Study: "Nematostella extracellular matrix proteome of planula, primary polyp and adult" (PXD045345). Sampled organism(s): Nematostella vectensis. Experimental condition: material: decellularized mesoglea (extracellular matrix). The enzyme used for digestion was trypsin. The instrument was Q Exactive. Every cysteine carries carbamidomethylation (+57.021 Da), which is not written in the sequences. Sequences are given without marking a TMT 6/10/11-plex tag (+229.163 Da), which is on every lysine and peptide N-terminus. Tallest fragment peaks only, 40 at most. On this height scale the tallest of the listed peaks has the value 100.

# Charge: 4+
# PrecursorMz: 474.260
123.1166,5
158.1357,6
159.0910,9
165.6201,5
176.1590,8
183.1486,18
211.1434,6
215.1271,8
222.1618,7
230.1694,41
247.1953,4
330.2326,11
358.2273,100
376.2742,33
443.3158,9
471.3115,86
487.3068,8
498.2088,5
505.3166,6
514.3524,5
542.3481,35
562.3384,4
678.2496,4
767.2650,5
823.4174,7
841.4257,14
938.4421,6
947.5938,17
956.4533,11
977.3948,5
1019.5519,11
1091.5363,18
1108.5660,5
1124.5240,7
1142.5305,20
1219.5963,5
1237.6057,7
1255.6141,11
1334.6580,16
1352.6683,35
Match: QLAPIWDQLGEK with a calcium ion in place of two protons (+37.947 Da); the site is not settled
Match confidence: fairly high
Other possibilities: none close
Protein's organism: Nematostella vectensis; Precursor neutral mass: 1893.011 Da
Labelled peaks: 358.2273 is b1, 471.3115 is b2, 230.1694 is tag ion, 542.3481 is b3, 1352.6683 is y9, 376.2742 is y1, 1142.5305 is y7, 183.1486 is internal PI-CO, 1091.5363 is b7, 1334.6580 is y9-H2O, 330.2326 is a1, 1255.6141 is y8, 956.4533 is y6, 443.3158 is a2, 159.0910 is imm(W), 487.3068 is y2-H2O, 1124.5240 is y7-H2O, 1237.6057 is y8-H2O, 211.1434 is internal PI, 938.4421 is y6-H2O, 505.3166 is y2, 1219.5963 is b8, 514.3524 is a3, 562.3384 is y3, 678.2496 is internal PIWD[Cation:Ca]Q